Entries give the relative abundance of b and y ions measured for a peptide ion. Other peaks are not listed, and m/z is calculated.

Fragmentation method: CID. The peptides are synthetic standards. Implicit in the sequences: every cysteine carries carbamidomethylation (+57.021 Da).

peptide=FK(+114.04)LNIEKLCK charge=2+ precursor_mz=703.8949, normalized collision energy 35
307.14(19) <y(2)>,
339.19(4) <y(5)^2>,
365.72(4) <b(5)^2>,
390.21(32) <b(2)>,
420.23(18) <y(3)>,
452.75(4) <y(7)^2>,
494.28(9) <b(7)^2>,
503.30(34) <b(3)>,
509.29(2) <y(8)^2>,
548.32(30) <y(4)>,
550.83(4) <b(8)^2>,
617.34(24) <b(4)>,
630.84(49) <b(9)^2>,
677.37(67) <y(5)>,
730.42(18) <b(5)>,
790.45(17) <y(6)>,
859.47(24) <b(6)>,
904.49(47) <y(7)>,
987.56(9) <b(7)>,
1017.58(100) <y(8)>,
1100.65(26) <b(8)>,
1259.71(2) <y(9)>,
1260.68(16) <b(9)>

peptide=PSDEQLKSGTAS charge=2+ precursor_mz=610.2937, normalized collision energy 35
300.12(30) <b(3)>,
422.19(30) <y(5)>,
429.16(40) <b(4)>,
518.25(20) <y(10)^2>,
550.28(90) <y(6)>,
557.22(70) <b(5)>,
561.77(40) <y(11)^2>,
663.37(40) <y(7)>,
670.30(100) <b(6)>,
791.43(40) <y(8)>,
798.40(50) <b(7)>,
920.47(10) <y(9)>,
942.45(10) <b(9)>,
1035.50(40) <y(10)>,
1043.50(10) <b(10)>,
1122.53(20) <y(11)>

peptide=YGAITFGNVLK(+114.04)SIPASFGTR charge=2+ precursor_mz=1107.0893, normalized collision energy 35
333.19(1) <y(3)>,
480.26(3) <y(4)>,
567.29(5) <y(5)>,
638.33(2) <y(6)>,
735.38(100) <y(7)>,
824.39(1) <b(8)>,
848.46(13) <y(8)>,
854.46(2) <y(15)^2>,
904.99(9) <y(16)^2>,
923.46(5) <b(9)>,
935.49(35) <y(9)>,
961.53(2) <y(17)^2>,
997.05(2) <y(18)^2>,
1036.55(4) <b(10)>,
1177.63(17) <y(10)>,
1278.68(12) <b(11)>,
1290.72(18) <y(11)>,
1365.72(4) <b(12)>,
1389.78(5) <y(12)>,
1478.80(25) <b(13)>,
1503.83(4) <y(13)>,
1560.85(12) <y(14)>,
1646.89(2) <b(15)>,
1707.92(4) <y(15)>,
1733.92(1) <b(16)>,
1808.97(3) <y(16)>,
1880.99(2) <b(17)>

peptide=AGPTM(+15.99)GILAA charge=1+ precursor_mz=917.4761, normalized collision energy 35
474.20(5) <b(5)>,
591.32(4) <y(6)>,
644.31(33) <b(7)>,
757.39(53) <b(8)>,
789.42(22) <y(8)>,
828.43(100) <b(9)>,
846.44(4) <y(9)>

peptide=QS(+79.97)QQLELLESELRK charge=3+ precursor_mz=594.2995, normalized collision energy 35
208.65(1) <y(3)^2>,
273.17(1) <y(4)^2>,
296.06(2) <b(2)>,
316.69(15) <y(5)^2>,
381.21(10) <y(6)^2>,
416.30(12) <y(3)>,
424.12(5) <b(3)>,
437.75(40) <y(7)^2>,
494.30(42) <y(8)^2>,
545.34(49) <y(4)>,
552.18(12) <b(4)>,
558.82(100) <y(9)^2>,
615.36(55) <y(10)^2>,
632.37(12) <y(5)>,
665.27(1) <b(5)>,
679.39(67) <y(11)^2>,
743.42(20) <y(12)^2>,
761.42(14) <y(6)>,
794.31(4) <b(6)>,
817.89(7) <b(13)^2>,
826.92(13) <y(13)^2>,
874.50(2) <y(7)>,
907.39(3) <b(7)>

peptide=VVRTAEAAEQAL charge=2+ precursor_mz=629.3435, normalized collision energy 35
203.14(3) <y(2)>,
328.69(2) <b(6)^2>,
331.20(3) <y(3)>,
355.25(4) <b(3)>,
399.73(4) <b(8)^2>,
456.29(1) <b(4)>,
460.24(6) <y(4)>,
464.25(10) <b(9)^2>,
527.33(6) <b(5)>,
528.28(27) <b(10)^2>,
530.28(2) <y(10)^2>,
531.28(5) <y(5)>,
563.80(100) <b(11)^2>,
579.81(2) <y(11)^2>,
602.31(7) <y(6)>,
656.37(9) <b(6)>,
727.41(13) <b(7)>,
731.36(3) <y(7)>,
798.45(24) <b(8)>,
802.39(1) <y(8)>,
903.44(2) <y(9)>,
927.49(15) <b(9)>,
1055.55(12) <b(10)>,
1059.54(2) <y(10)>,
1126.59(2) <b(11)>